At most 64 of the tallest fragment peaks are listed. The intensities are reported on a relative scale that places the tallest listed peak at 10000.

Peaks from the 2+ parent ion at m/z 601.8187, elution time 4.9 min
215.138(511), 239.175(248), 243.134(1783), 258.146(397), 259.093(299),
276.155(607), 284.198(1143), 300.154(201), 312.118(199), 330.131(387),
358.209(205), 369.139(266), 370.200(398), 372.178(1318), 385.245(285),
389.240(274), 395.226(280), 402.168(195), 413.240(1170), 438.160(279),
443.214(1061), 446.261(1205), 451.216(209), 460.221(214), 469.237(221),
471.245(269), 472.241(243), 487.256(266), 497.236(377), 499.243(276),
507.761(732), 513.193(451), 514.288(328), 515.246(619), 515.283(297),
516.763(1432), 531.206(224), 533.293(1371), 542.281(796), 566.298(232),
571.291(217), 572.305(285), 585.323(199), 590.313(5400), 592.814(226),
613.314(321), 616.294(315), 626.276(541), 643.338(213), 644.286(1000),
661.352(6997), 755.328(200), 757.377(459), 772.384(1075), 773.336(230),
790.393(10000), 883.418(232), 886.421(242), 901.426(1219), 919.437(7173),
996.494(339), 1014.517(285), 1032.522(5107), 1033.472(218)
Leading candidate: AVLEEAGSGIEK
Confidence: 99%
Modified residues: none; Precursor mass error: +3.2 ppm; Matched intensity: 88%; Bond coverage: 10 of 11; Taxon: Chaetomium globosum; Neutral mass: 1201.623 Da; Residues the ladder does not order: E11-K12
Fragment ions: 215.138 int LE-28, 243.134 int LE, 258.146 y2-18, 259.093 int EE, 276.155 y2, 284.198 b3, 300.154 int GIE, 312.118 int EEA-18, 330.131 int EEA, 372.178 int LEE, 385.245 a4, 389.240 y3, 395.226 b4-18, 413.240 b4, 443.214 int LEEA, 446.261 y4, 451.216 y9-18^2, 460.221 y9^2, 471.245 int VLEE, 507.761 y10-18^2, 514.288 a5, 515.283 y5-18, 516.763 y10^2, 533.293 y5, 542.281 b5, 566.298 y11^2, 572.305 y6-18, 585.323 a6, 590.313 y6, 592.814 precursor-18^2, 613.314 b6, 643.338 y7-18, 661.352 y7, 757.377 b8, 772.384 y8-18, 790.393 y8, 901.426 y9-18, 919.437 y9, 1014.517 y10-18, 1032.522 y10

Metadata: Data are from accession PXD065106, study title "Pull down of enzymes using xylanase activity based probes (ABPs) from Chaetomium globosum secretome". The sample was taken from Chaetomium globosum. enzyme=trypsin. Spectrometer: timsTOF HT.